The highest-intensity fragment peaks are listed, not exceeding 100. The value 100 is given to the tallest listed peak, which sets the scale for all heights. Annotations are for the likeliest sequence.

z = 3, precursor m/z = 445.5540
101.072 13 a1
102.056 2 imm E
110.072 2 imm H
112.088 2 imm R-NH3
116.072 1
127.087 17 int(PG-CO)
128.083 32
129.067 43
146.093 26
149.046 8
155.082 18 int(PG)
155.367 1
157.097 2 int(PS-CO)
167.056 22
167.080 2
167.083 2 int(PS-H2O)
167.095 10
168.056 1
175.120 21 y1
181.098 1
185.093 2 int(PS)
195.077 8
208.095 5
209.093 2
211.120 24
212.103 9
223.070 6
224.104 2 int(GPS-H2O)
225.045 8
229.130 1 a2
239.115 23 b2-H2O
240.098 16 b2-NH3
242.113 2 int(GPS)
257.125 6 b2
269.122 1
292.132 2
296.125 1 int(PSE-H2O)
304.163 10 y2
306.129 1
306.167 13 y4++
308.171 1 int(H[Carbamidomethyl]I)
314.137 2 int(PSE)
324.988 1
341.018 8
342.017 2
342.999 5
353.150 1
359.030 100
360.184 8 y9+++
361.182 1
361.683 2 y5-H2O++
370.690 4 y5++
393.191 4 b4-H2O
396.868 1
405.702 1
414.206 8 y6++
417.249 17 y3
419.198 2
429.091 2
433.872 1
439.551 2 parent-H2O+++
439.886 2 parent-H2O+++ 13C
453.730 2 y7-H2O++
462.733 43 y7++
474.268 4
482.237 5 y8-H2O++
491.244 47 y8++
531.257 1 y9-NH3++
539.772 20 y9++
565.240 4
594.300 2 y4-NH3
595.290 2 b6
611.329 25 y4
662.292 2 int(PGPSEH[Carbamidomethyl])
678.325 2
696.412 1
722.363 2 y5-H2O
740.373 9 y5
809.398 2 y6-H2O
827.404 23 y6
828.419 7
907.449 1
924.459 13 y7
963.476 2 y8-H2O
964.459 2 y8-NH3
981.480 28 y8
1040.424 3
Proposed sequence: QQPGPSEH[Carbamidomethyl]IER (80%); alternatively QQPGPSEHIE[Carbamidomethyl]R (10%)
Measured neutral mass: 1333.640 Da

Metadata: The sample comes from Homo sapiens. The study maps ubiquitination sites on the actin polymerase VASP. Myc-tagged human VASP was expressed in HEK293 cells treated with the proteasome inhibitor MG-132, immunoprecipitated, gel-purified and digested with ArgC or trypsin to identify ubiquitinated lysines. Sample conditions: strain: HEK293; material: immunoprecipitated Myc-VASP gel band; genotype: overexpression of Myc-tagged human VASP; treatment: MG-132; dose: 10 µM; time: 1 h; extract: Myc immunoprecipitation. Digestion protease: trypsin. Run on Q Exactive HF, fragmented with HCD.